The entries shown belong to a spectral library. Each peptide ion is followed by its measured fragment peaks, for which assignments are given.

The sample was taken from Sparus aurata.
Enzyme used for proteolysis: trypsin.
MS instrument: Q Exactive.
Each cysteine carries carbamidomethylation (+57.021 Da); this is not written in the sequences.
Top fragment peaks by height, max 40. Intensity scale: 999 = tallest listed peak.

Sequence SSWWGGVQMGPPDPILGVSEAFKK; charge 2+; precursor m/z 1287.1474
275.208 ... 77 [y2]
288.118 ... 65 [internal SEA]
310.139 ... 164 [internal PPD]
343.141 ... 244 [b3-18]
361.150 ... 100 [b3]
373.166 ... 71 [internal WW]
418.171 ... 66
493.313 ... 100 [y4]
520.276 ... 65 [internal PPDPI]
528.257 ... 66
626.259 ... 61
643.262 ... 97 [b6-18]
709.385 ... 255 [y6]
714.333 ... 82
732.344 ... 91 [a7]
742.332 ... 119 [b7-18]
749.414 ... 106 [y14^2+]
760.342 ... 121 [b7]
865.476 ... 288 [y8]
870.391 ... 60 [b8-18]
978.561 ... 160 [y9]
1001.434 ... 69 [b9-18]
1014.542 ... 69
1019.439 ... 101 [b9]
1058.448 ... 71 [b10-18]
1089.528 ... 61
1170.690 ... 61 [y11-18]
1188.698 ... 999 [y11]
1279.139 ... 64
1351.732 ... 77
1400.785 ... 95 [y13]
1485.245 ... 74
1497.832 ... 485 [y14]
1554.856 ... 582 [y15]
1685.902 ... 219 [y16]
1686.893 ... 273 [y16 13C]
1796.932 ... 218 [y17-17]
1813.943 ... 116 [y17]
1913.038 ... 61
2027.061 ... 90 [y20]
How sure: 99%

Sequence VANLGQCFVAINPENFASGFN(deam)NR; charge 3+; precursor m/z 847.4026
175.119 ... 124 [y1]
185.129 ... 81 [internal AI]
195.076 ... 67
196.554 ... 83
227.102 ... 145 [internal PE]
233.164 ... 71
261.160 ... 80
272.135 ... 79 [y2-17]
283.033 ... 79
285.155 ... 148 [b3]
289.161 ... 999 [y2]
299.170 ... 149 [internal ANL]
341.146 ... 150 [internal NPE]
341.442 ... 69
445.418 ... 69
468.286 ... 67
514.223 ... 72
529.643 ... 67
566.292 ... 78 [b6-17]
591.685 ... 73
608.278 ... 97 [y5]
694.325 ... 107
695.313 ... 118 [y6]
766.346 ... 279 [y7]
873.389 ... 158 [b8-17]
913.411 ... 150 [y8]
955.442 ... 78
1027.462 ... 231 [y9]
1046.596 ... 146
1060.526 ... 133 [b10]
1252.564 ... 95
1253.552 ... 372 [y11]
1271.622 ... 90
1293.679 ... 156
1367.598 ... 88 [y12]
1378.558 ... 80
1568.398 ... 77
1735.976 ... 82
1769.044 ... 115
1865.882 ... 92
How sure: 98%